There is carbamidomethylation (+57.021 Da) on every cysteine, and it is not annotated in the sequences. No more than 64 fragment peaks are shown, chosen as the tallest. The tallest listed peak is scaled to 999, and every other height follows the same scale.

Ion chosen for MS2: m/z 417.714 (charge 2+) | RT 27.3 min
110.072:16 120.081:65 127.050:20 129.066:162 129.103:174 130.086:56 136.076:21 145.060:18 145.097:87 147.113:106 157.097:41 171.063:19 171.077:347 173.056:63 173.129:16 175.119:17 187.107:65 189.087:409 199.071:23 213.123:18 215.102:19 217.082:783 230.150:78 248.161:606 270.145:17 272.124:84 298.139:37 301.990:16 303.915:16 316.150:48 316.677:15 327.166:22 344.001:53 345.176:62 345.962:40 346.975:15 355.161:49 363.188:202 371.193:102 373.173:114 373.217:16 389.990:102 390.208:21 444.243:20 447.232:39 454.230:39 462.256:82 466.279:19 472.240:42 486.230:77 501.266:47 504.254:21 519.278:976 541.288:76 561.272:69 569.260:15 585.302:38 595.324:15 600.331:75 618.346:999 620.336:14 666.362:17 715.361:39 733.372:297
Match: TDVGVDTK (99%)
Modifications: none; Formula: C34H59N9O15; Calculated mass: 833.4131 Da; Matched intensity: 78%; Backbone bonds with an ion: 7 of 7; Protein's organism: Homo sapiens
Fragment assignments: 618.346 (y6), 519.278 (y5), 217.082 (b2), 248.161 (y2), 189.087 (a2), 733.372 (y7), 363.188 (y3), 129.103 (y1-H2O), 373.173 (b4), 147.113 (y1), 371.193 (int DVGV), 272.124 (int DVG), 462.256 (y4), 230.150 (y2-H2O), 600.331 (y6-H2O), 187.107 (int DV-CO), 345.176 (y3-H2O), 130.086 (y1-NH3), 355.161 (b4-H2O), 316.150 (b3), 501.266 (y5-H2O), 472.240 (b5), 157.097 (int VG), 715.361 (y7-H2O), 454.230 (b5-H2O), 298.139 (b3-H2O), 199.071 (b2-H2O), 444.243 (y4-H2O), 215.102 (int DV), 569.260 (b6-H2O)

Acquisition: Organism of origin: Homo sapiens. MS/MS fragmentation: HCD.